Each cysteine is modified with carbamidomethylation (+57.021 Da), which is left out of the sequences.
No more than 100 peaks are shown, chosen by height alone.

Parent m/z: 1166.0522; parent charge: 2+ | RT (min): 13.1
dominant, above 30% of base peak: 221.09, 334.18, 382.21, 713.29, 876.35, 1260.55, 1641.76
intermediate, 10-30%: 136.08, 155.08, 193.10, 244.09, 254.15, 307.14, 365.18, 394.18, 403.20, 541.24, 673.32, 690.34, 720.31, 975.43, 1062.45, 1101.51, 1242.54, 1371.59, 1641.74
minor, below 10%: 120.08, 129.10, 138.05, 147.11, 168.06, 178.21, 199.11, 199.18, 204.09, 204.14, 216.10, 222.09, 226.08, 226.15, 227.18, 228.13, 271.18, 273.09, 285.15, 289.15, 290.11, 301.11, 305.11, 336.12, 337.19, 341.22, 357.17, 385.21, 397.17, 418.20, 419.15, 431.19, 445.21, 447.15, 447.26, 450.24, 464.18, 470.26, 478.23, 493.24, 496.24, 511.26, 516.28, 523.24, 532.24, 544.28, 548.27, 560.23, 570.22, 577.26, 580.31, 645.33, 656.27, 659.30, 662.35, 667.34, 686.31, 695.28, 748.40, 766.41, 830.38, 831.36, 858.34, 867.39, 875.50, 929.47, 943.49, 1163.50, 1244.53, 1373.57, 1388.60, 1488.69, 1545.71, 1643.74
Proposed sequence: GYLLNEPGVQPTSVYGDFSCK
Reliability: 0.99
Also possible: none found
Modified residues: only the fixed ones
Theoretical neutral mass: 2330.0889 Da
Intensity explained: 74%
Bond coverage: 16 of 20
Precursor neutral mass: 2330.090 Da
Stretches of unproven order: G1-Y2, N5-E6, P7-V9
Fragment assignments: 120.08: immonium F | 129.10: y1-H2O | 136.08: immonium Y | 147.11: y1 | 155.08: int(PG) | 193.10: a2 | 199.11: int(PT) | 199.18: int(LL-CO) | 216.10: int(NE-CO) | 221.09: b2 | 222.09: b2 iso1 | 226.08: int(NE-H2O) | 227.18: int(LL) | 228.13: int(LN) | 244.09: int(NE) | 254.15: int(PGV) | 285.15: int(GVQ) | 290.11: y2-NH3 | 307.14: y2 | 334.18: b3 | 336.12: int(YGD) | 341.22: int(LLN) | 357.17: int(LNE) | 382.21: int(PGVQ) | 385.21: int(PTSV) | 394.18: y3 | 447.26: b4 | 470.26: int(LLNE) | 523.24: y4-H2O | 541.24: y4 | 544.28: b5-NH3 | 548.27: int(PTSVY) | 580.31: int(PGVQPT) | 656.27: y5 | 662.35: a6 | 673.32: b6-NH3 | 690.34: b6 | 695.28: y6-H2O | 713.29: y6 | 858.34: y7-H2O | 876.35: y7 | 943.49: b9 | 975.43: y8 | 1062.45: y9 | 1163.50: y10 | 1242.54: y11-H2O | 1260.55: y11 | 1371.59: y12-NH3 | 1388.60: y12 | 1641.76: y15

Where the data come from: Experimental condition: material: cells. Proteins were digested with trypsin. Mass spectrometer: Orbitrap Fusion Lumos.